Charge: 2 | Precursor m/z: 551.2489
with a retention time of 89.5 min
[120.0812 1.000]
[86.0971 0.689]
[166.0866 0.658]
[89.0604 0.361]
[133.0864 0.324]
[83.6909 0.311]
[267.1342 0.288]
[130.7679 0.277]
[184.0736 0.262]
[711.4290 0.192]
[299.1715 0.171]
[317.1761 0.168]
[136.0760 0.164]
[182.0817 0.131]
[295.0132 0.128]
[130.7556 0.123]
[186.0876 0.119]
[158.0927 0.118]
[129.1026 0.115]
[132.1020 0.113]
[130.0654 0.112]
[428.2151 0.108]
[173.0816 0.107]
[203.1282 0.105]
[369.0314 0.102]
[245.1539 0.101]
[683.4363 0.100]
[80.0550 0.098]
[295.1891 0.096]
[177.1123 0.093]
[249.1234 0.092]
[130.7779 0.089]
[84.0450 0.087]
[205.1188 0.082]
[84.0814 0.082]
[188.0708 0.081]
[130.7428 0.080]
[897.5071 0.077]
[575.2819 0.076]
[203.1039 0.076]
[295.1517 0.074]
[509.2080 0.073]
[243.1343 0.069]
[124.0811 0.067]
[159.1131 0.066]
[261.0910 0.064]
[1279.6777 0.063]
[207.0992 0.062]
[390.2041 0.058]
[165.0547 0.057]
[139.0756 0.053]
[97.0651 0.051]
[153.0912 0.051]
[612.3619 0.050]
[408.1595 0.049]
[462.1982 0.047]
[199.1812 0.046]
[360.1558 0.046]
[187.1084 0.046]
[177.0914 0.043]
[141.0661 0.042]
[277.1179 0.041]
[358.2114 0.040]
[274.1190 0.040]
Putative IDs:
  NAIEFMETF [almost certain, 99%]
Modifications: none | Formula: C50H72N10O16S | Monoisotopic mass: 1100.4848 Da | Explained intensity: 41% | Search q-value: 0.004 | Organism: Homo sapiens
Explained peaks:
166.0866 y1
267.1342 y2
186.0876 b2
299.1715 b3
428.2151 b4
575.2819 b5
249.1234 y2-H2O
509.2080 y4-H2O
158.0927 a2
390.2041 int IEF
408.1595 int EFM
84.0450 immonium E-H2O
86.0971 immonium L/I
120.0812 immonium F

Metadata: organism=Homo sapiens. Which protease was used? None; the peptides were measured undigested. Instrument for these spectra: Q Exactive HF.